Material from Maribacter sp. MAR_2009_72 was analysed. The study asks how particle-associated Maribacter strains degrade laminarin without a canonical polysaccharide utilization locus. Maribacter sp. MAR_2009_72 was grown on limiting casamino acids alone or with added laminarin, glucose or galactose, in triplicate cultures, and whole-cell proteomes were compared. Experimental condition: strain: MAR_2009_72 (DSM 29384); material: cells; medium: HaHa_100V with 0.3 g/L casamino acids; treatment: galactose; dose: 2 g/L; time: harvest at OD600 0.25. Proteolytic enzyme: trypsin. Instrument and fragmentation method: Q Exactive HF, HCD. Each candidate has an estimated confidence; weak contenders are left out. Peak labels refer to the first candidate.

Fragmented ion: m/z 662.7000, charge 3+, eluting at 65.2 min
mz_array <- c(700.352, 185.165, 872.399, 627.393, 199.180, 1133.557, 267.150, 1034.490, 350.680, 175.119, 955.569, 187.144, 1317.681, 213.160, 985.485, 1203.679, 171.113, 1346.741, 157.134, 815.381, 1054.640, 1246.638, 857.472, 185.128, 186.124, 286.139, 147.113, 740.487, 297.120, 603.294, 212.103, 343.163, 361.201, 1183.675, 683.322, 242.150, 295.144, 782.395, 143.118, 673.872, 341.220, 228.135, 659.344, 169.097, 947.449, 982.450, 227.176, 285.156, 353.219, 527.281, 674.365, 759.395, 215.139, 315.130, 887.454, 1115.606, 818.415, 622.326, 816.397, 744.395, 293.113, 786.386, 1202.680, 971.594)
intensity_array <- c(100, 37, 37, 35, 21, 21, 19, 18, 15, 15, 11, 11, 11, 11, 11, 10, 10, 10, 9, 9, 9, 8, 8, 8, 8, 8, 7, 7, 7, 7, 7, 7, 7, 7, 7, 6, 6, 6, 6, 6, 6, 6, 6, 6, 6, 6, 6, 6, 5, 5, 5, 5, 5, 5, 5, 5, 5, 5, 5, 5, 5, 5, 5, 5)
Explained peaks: 175.119: y1 +R; 627.393: y6; 740.487: y7 +L; 955.569: y9 +SQ; 1054.640: y10 +V; 1183.675: y11 +E; 1346.741: y12 +Y; 673.872: y12 2+; 227.176: b2 +LL; 1246.638: b11; 199.180: a2
Peptide candidates:
#1 LLENAVYEVSQLPGIGKR	90%
PTMs: none | Molecular formula: C89H148N24O27 | Calculated mass: 1985.0946 Da | Error: -8.3 ppm | Intensity explained: 20% | Bonds covered: 8 of 17 | Source protein: Recombination protein RecR (recR, A0ABY0U346) | Neutral mass: 1985.078 Da